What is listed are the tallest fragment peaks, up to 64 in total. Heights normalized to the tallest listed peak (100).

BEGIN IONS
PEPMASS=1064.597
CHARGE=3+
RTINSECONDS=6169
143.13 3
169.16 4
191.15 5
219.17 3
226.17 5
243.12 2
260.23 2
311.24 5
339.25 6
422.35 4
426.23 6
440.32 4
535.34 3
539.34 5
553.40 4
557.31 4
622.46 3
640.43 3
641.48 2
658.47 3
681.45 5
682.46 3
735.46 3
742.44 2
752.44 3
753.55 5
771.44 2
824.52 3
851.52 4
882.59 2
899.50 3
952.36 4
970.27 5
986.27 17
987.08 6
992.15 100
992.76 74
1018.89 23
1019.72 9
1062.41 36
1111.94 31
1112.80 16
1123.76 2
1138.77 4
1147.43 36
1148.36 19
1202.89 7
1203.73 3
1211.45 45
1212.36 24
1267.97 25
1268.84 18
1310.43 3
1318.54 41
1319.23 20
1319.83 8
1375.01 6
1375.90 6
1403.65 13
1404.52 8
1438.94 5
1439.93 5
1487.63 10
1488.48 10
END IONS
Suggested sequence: SMPAGLTLQAVSPQSLQGRTPEELTLLLIK
Assignment confidence: fairly confident, 90%
Formula: C141H243N37O44S; Monoisotopic mass: 3190.7635 Da; Intensity explained: 57%; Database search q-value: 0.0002; Source protein: Pleckstrin homology domain containing, family A member 5 (Plekha5, E9Q6H8); Organism: Mus musculus; Measured neutral mass: 3190.769 Da; Residues the ladder does not order: S1-M2, P13-L28, I29-K30
Peak assignments:
  260.23 y_2
  1018.89 y_18(2+)
  1062.41 y_19(2+)
  1111.94 y_20(2+)
  1147.43 y_21(2+)
  1211.45 y_22(2+)
  1267.97 y_23(2+)
  1318.54 y_24(2+)
  1375.01 y_25(2+)
  1403.65 y_26(2+)
  1438.94 y_27(2+)
  1487.63 y_28(2+)
  992.15 y_28(3+)
  219.17 b_2
  557.31 b_6
  658.47 b_7
  771.44 b_8
  899.50 b_9
  243.12 y_2-17
  426.23 b_5-18
  539.34 b_6-18
  640.43 b_7-18
  191.15 a_2
  986.27 y_28-18(3+) or y_28-17(3+)

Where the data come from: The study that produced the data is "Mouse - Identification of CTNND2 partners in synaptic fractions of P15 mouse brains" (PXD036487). Species of origin: Mus musculus. The study seeks binding partners of the synaptic protein CTNND2 (delta-catenin) in developing synapses. Synaptic membrane fractions from postnatal day 15 mouse brains were immunoprecipitated with an anti-CTNND2 antibody or control rabbit IgG, and the bound proteins were identified by LC-MS/MS. Recorded for this sample: strain: Swiss; material: brain synaptic membrane fraction; time: postnatal day 15. The proteins were cleaved with trypsin. Which instrument and fragmentation? Orbitrap Fusion and HCD. Fragment masses are of low resolution, good to about 0.5 m/z.